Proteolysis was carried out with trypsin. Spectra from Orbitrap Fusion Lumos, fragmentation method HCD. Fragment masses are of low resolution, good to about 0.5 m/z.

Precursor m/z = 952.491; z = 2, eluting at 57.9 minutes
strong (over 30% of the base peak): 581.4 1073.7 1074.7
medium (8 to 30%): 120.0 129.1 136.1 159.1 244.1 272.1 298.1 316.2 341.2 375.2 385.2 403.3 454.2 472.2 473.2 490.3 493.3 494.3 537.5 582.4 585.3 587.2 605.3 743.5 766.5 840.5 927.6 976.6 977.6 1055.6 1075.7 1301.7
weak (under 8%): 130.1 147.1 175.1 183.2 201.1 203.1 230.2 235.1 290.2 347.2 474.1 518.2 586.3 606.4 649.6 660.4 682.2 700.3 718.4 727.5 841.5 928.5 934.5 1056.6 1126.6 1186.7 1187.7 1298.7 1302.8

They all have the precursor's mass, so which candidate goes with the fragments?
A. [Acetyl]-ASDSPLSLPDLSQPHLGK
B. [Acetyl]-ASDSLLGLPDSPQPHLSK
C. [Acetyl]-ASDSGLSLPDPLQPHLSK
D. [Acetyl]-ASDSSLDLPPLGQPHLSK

Answer D: [Acetyl]-ASDSSLDLPPLGQPHLSK.

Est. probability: 0.99
Assigned peaks:
y1 147.1
b2-H2O 183.2
b2 201.1
b3-H2O 298.1
b3 316.2
y3 347.2
a4 375.2
b4-H2O 385.2
b4 403.3
b5-H2O 472.2
b5-H2O isotope 473.2
b5 490.3
y10 2+ 537.5
y5 581.4
y5 isotope 582.4
b6-H2O 585.3
b7-H2O 700.3
b7 718.4
y7 766.5
b9 928.5
y9 976.6
y9 isotope 977.6
y10-H2O 1055.6
y10 1073.7
y10 isotope 1074.7
y11 1186.7
y11 isotope 1187.7
y12 1301.7
y12 isotope 1302.8